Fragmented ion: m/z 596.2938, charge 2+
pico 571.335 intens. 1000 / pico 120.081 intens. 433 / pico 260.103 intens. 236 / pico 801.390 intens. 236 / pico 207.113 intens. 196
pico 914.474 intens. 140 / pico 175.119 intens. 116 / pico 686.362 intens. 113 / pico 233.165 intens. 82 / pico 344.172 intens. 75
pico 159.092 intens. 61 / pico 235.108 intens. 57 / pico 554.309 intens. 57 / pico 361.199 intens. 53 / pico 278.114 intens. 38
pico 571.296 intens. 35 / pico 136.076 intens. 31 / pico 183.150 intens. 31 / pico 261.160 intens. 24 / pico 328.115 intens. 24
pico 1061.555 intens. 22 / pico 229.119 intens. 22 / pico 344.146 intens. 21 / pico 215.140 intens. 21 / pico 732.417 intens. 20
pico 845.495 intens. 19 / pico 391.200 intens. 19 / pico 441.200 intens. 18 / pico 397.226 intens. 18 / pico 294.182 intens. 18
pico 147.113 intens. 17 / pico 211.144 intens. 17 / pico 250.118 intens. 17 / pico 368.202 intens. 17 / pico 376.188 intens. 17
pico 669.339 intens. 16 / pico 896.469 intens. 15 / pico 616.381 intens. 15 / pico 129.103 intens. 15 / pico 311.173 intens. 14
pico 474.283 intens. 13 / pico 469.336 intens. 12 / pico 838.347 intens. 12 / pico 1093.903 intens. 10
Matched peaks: imm. F = 120.08, imm. W = 159.09, y1 = 175.12, int. PI-CO = 183.15, int. PI = 211.14, int. LD = 229.12, int. FL-CO = 233.17, a2 = 250.12, b2-H2O = 260.10, int. FL = 261.16, b2 = 278.11, int. DDP = 328.12, int. LDD = 344.15, y2-NH3 = 344.17, y2 = 361.20, int. FLD = 376.19, b3 = 391.20, int. PIW = 397.23, int. LDDP = 441.20, y3 = 474.28, y4-NH3 = 554.31, y4 = 571.34, y5-NH3 = 669.34, y5 = 686.36, y6 = 801.39, y7-H2O = 896.47, y7 = 914.47
Top hit: [+43.0058]-SFLDDPIWR
Estimated confidence: firm, 99%
Modifications: carbamylation on the N-terminus
Formula: C55H78N14O16
Monoisotopic mass: 1190.5720 Da
Measured neutral mass: 1190.573 Da
Order not fixed by the main ion series: S1-F2

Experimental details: The sample material stems from Homo sapiens. Protein cleavage by trypsin. Tandem mass spectra were obtained by HCD.